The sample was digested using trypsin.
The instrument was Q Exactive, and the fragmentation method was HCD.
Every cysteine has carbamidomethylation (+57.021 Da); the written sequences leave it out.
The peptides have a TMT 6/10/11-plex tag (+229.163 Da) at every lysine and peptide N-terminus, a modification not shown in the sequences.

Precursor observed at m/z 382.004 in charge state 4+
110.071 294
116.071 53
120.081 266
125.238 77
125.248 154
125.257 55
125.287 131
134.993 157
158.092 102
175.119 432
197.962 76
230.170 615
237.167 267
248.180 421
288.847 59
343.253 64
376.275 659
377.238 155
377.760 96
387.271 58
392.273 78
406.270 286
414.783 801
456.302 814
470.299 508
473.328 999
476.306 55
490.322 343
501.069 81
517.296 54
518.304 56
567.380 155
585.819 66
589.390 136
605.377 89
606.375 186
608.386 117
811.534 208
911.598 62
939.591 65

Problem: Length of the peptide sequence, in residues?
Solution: 10 amino acid residues.

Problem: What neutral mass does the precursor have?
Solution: Take the m/z, subtract 1.00728, multiply what remains by 4, and you get 1523.987 Da.

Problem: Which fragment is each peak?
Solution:
- y1, 376.275
- y2, 473.328
- y2++, 237.167
- b5++, 377.760
- b6, 811.534
- b6++, 406.270
- b7, 939.591
- b7++, 470.299
- y2-NH3, 456.302
- b3-NH3, 567.380
- a7, 911.598
- tag ion, 230.170

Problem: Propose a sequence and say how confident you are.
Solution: RVVLGGQLPK
Conf.: confident, 99%

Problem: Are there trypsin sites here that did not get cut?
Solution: 1, C-terminal to R1.